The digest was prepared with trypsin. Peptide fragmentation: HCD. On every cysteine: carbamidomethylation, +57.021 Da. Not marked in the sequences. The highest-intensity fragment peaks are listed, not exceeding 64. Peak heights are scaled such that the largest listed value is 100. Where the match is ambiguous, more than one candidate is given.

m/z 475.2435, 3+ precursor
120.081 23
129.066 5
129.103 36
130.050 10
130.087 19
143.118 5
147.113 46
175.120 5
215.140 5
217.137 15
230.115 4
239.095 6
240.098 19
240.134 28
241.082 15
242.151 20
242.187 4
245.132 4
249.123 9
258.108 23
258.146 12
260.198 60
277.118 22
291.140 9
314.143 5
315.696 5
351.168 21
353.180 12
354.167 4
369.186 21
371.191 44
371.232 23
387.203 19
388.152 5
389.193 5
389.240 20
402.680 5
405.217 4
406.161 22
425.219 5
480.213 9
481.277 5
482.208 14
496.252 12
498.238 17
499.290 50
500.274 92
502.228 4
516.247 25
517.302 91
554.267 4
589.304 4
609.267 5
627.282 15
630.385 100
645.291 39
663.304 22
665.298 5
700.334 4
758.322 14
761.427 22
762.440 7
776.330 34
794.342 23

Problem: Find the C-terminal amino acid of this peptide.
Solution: Lysine, symbol K.

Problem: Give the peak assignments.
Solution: y5+ = 630.39, y4-NH3+ = 500.27, y4+ = 517.30, y2+ = 260.20, y4-H2O+ = 499.29, y1+ = 147.11, int IQQ[Deamidated] = 371.19, b5-H2O+ = 645.29, y1-H2O+ = 129.10, b6-H2O+ = 776.33, b2-H2O+ = 240.13, b4-H2O+ = 516.25, y3-H2O+ = 371.23, int QQ[Deamidated] = 258.11, b6+ = 794.34, imm(F) = 120.08, int FE = 277.12, b5+ = 663.30, int FEE = 406.16, y6+ = 761.43, int IQ = 242.15, y3+ = 389.24, b3-H2O+ = 387.20, y1-NH3+ = 130.09, int MI-CO = 217.14, b2+ = 258.15, int FE-CO = 249.12, y5++ = 315.70, int FEE-H2O = 388.15, int MI = 245.13, b3+ = 405.22, int QQ[Deamidated]-CO = 230.12, y2-H2O+ = 242.19

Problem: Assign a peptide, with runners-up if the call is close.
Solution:
- EKFEEMIQQ[Deamidated]IK - 98%

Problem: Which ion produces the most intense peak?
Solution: Ion y5+ is the peak at m/z 630.385: the last 5 residues (IQQIK), charge 1+.

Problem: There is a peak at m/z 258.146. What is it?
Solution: m/z 258.146 corresponds to b2+, i.e. the first 2 residues (EK), charge 1+.

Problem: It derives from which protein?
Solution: T-complex protein 1 subunit epsilon (CCT5, P48643), residues 283 to 293.